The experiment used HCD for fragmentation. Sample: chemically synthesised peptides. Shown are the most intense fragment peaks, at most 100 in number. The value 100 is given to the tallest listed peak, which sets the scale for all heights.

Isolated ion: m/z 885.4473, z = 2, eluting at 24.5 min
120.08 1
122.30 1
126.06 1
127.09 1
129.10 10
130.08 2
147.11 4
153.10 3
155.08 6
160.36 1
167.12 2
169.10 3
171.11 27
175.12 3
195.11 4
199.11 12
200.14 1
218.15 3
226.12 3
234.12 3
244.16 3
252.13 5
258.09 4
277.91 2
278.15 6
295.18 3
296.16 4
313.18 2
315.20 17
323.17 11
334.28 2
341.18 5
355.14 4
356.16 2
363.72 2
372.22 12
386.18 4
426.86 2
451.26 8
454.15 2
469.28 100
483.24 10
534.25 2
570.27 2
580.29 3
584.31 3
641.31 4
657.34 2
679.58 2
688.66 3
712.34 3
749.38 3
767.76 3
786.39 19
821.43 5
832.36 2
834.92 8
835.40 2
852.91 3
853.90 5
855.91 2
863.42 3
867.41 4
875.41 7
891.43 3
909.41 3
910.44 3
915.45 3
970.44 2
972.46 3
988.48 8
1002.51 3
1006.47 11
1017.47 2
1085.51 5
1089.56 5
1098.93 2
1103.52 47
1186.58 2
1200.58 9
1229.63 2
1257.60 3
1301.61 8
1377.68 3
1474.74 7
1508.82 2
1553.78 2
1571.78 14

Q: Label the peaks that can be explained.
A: {"147.11": "y1 +K", "218.15": "y2 +A", "315.20": "y3 +P", "372.22": "y4 +G", "469.28": "y5 +P", "584.31": "y6 +D", "1002.51": "y10", "1089.56": "y11 +S", "1377.68": "y13 +C[Carbamidomethyl]K", "1474.74": "y14 +P", "1571.78": "y15 +P", "786.39": "y15(2+)", "834.92": "y16(2+) +P", "199.11": "b2 +TP", "296.16": "b3 +P", "910.44": "b9", "1186.58": "b11 +YL", "1301.61": "b12 +D", "129.10": "y1-H2O", "130.08": "y1-NH3", "200.14": "y2-H2O", "1553.78": "y15-H2O", "278.15": "b3-H2O", "171.11": "a2", "127.09": "int PG-CO", "155.08": "int PG", "167.12": "int PP-CO", "169.10": "int PA", "195.11": "int PP", "226.12": "int GPA", "252.13": "int PGP", "258.09": "int PC[Carbamidomethyl]", "323.17": "int PGPA", "355.14": "int PPC[Carbamidomethyl]", "386.18": "int PC[Carbamidomethyl]K", "483.24": "int PPC[Carbamidomethyl]K", "570.27": "int PPC[Carbamidomethyl]KS", "580.29": "int PPPC[Carbamidomethyl]K", "641.31": "int PPC[Carbamidomethyl]KSA"}

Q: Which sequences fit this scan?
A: {"TPPPC[Carbamidomethyl]KSAAYLDPGPAK": "very high, 99%"}

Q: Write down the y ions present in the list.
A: y1, y2, y3, y4, y5, y6, y10, y11, y13, y14, y15 and y16.